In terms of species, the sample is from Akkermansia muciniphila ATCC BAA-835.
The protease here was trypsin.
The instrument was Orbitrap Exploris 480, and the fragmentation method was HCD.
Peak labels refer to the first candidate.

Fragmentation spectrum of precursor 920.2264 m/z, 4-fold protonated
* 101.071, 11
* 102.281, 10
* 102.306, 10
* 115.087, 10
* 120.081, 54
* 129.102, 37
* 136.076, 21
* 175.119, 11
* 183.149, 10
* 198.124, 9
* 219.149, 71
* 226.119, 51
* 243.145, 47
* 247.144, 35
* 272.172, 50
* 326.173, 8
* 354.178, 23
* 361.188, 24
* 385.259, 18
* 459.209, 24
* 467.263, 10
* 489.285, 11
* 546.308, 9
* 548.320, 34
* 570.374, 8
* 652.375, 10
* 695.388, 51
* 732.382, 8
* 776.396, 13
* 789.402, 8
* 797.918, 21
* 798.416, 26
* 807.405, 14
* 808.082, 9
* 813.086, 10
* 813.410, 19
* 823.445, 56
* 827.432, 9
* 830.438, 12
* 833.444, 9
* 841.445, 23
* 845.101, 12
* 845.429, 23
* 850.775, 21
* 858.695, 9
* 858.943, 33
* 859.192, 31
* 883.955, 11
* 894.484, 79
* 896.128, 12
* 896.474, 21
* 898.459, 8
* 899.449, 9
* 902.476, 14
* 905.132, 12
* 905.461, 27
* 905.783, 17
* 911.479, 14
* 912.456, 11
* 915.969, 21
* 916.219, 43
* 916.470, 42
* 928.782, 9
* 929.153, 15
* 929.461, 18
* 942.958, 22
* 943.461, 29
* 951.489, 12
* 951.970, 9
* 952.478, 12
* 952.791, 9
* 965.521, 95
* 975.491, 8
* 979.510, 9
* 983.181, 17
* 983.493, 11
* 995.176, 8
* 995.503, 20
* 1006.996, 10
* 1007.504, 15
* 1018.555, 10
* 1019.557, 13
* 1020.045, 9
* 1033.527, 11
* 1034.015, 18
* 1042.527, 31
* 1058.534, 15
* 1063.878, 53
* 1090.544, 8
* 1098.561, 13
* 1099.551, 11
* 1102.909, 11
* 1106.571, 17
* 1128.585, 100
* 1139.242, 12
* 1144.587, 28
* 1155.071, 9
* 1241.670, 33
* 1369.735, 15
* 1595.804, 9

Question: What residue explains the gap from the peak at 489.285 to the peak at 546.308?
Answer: The distance between the peaks is 57.023, which fits the residue mass of glycine (G), 57.021.

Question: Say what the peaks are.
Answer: 175.119 is y1 +R; 272.172 is y2 +P; 385.259 is y3 +I; 548.320 is y4 +Y; 695.388 is y5 +F; 823.445 is y6 +Q; 894.484 is y7 +A; 965.521 is y8 +A; 1128.585 is y9 +Y; 1241.670 is y10 +L; 1369.735 is y11 +Q; 797.918 is y13(2+) +PQ; 833.444 is y14(2+) +A; 1063.878 is y26(3+); 1106.571 is y27(3+) +K; 1144.587 is y28(3+) +N; 858.695 is y28(4+); 247.144 is b2 +FV; 361.188 is b3 +N; 489.285 is b4 +K; 546.308 is b5 +G; 732.382 is b6 +W; 942.958 is b15(2+); 1006.996 is b16(2+) +K; 1042.527 is b17(2+) +A; 1155.071 is b19(2+) +PQ; 813.086 is b20(3+) +Q; 850.775 is b21(3+) +L; 905.132 is b22(3+) +Y; 952.478 is b24(3+) +AA; 995.176 is b25(3+) +Q; 1098.561 is b27(3+) +FY; 789.402 is y13-17(2+); 1033.527 is b17-18(2+); 1034.015 is b17-17(2+); 219.149 is a2; 915.969 is parent-17(4+); 198.124 is internal PQ-28; 226.119 is internal PQ; 243.145 is internal NK; 354.178 is internal PQQ; 459.209 is internal ESEL; 467.263 is internal PQQL; 101.071 is imm Q; 120.081 is imm F; 136.076 is imm Y; 798.416 is y13(2+) isotope; 858.943 is y28(4+) isotope; 859.192 is y28(4+) 2nd isotope; 905.461 is b22(3+) isotope; 916.219 is parent-17(4+) isotope; 916.470 is parent-17(4+) 2nd isotope; 943.461 is b15(2+) isotope; 995.503 is b25(3+) isotope; 1007.504 is b16(2+) isotope

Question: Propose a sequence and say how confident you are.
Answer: FVNKGWNESELNRFYKAPQQLYAAQFYIPR, 0.99